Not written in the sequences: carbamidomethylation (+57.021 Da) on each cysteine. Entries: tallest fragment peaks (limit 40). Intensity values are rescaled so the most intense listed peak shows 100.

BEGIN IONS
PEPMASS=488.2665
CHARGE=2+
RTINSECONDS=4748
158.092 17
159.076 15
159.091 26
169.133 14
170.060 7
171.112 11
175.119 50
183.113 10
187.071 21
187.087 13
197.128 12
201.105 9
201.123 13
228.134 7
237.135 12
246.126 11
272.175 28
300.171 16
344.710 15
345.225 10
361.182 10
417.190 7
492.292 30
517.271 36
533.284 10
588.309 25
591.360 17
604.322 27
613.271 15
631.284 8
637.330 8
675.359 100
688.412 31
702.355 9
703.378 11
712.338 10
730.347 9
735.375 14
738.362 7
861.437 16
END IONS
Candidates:
#1 GETPVFGLR - 98%
Formula: C44H70N12O13
Calculated mass: 974.5185 Da
Precursor mass error: -0.1 ppm
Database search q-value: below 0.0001
Species: Ruegeria pomeroyi
Observed mass: 974.518 Da
Stretches of unproven order: G1-E2, G7-L8
Labelled peaks:
  175.12 y1
  345.23 y3
  492.29 y4
  591.36 y5
  688.41 y6
  344.71 y6²⁺
  187.07 b2
  158.09 y1-NH3
  159.08 a2
Probable co-eluting peptide: IWAAVQMR/2 at m/z 487.77, with b2 300.17, y4 533.28, y5 604.32, y6 675.36, y7 861.44

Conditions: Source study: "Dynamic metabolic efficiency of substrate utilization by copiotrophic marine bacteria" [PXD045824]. Species in the dataset: Alteromonas macleodii and Ruegeria pomeroyi DSS-3. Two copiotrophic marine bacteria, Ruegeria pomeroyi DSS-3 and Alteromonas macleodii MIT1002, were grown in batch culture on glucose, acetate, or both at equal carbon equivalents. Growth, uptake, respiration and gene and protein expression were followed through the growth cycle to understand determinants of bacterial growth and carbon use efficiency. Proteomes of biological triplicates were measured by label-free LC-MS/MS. Recorded for this sample: strain: DSS-3; material: cells; medium: acetate. The digestion used trypsin. MS instrument: Orbitrap Fusion.